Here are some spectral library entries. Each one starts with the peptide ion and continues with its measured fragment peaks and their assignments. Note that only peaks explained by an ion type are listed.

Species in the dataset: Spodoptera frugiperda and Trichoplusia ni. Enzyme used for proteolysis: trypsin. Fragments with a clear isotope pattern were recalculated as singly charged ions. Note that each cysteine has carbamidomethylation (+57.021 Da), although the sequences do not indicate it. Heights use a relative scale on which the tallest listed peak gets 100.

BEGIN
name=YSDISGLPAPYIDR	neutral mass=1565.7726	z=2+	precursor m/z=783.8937
# m/z;I [%];label
136.076;15;Imm-Y
175.119;9;y1
223.104;2;a2
229.117;2;internal-DI
258.144;2;internal-ISG
316.149;2;internal-SDI
348.120;8;b3-H2O
366.128;16;b3
623.265;2;b6
663.347;7;y5
831.437;100;y7
1001.539;28;y9
1088.580;39;y10
END
Match confidence: very high, 99%

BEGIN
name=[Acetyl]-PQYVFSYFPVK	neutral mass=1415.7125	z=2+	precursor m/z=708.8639
# m/z;I [%];label
140.070;22;b1
268.129;100;b2
343.235;88;y3
431.195;60;b3
490.309;17;y4
887.468;32;y7
END
Match confidence: very high, 99%